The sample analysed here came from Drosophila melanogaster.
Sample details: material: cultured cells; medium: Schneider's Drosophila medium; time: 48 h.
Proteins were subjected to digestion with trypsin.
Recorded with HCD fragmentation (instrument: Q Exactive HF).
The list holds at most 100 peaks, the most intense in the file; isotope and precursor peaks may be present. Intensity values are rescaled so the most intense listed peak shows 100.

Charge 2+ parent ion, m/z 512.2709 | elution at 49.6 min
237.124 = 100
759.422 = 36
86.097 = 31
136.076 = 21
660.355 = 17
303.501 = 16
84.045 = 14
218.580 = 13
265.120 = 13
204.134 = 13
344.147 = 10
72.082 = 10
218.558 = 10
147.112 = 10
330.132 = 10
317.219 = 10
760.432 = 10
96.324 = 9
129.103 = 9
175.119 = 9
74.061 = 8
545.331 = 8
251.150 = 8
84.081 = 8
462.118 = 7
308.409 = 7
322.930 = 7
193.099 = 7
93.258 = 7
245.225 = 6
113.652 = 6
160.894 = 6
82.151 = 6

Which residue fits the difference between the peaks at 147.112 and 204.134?
Gap 57.022: glycine (G), residue mass 57.021.

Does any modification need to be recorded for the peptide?
None to report.

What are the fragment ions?
147.112,y1
204.134,y2
317.219,y3
545.331,y5
660.355,y6
759.422,y7
265.120,b2
129.103,y1-H2O
74.061,a1
237.124,a2
330.132,internal-VDD
344.147,internal-DDL
72.082,imm V
84.081,imm K-NH3
86.097,imm L/I
136.076,imm Y

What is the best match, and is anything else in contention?
TYVDDLLGK
Reliability: secure, 99%

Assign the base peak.
The peak at m/z 237.124 belongs to a2, i.e. the first 2 residues (TY), charge 1+, minus CO.